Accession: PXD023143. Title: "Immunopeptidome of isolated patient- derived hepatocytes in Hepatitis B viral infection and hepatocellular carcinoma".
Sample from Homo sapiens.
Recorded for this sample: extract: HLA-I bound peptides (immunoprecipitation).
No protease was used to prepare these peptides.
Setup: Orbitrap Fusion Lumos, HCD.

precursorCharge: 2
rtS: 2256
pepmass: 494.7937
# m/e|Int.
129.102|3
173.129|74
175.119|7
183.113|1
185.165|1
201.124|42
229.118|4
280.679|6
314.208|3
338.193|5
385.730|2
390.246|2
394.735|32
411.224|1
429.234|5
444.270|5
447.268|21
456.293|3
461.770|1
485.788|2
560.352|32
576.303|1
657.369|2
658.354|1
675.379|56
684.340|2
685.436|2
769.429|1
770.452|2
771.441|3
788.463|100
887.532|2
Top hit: TVIDLGSKR (99%)
Formula: C42H77N13O14
Calculated mass: 987.5713 Da
Explained intensity: 96%
Cleavages seen: 7 of 8
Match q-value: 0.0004
Protein: Fibrinogen-like protein 1 (FGL1, Q08830)
Residues: 70-78
Taxon: Homo sapiens
Identified fragments:
  173.13 a2
  175.12 y1
  183.11 b2-H2O
  201.12 b2
  229.12 int. ID
  280.68 y5++
  314.21 b3
  338.19 y6++
  385.73 y7-H2O++
  390.25 y3
  394.74 y7++
  411.22 b4-H2O
  429.23 b4
  444.27 y8++
  447.27 y4
  485.79 precursor-H2O++
  560.35 y5
  657.37 y6-H2O
  658.35 y6-NH3
  675.38 y6
  770.45 y7-H2O
  771.44 y7-NH3
  788.46 y7
  887.53 y8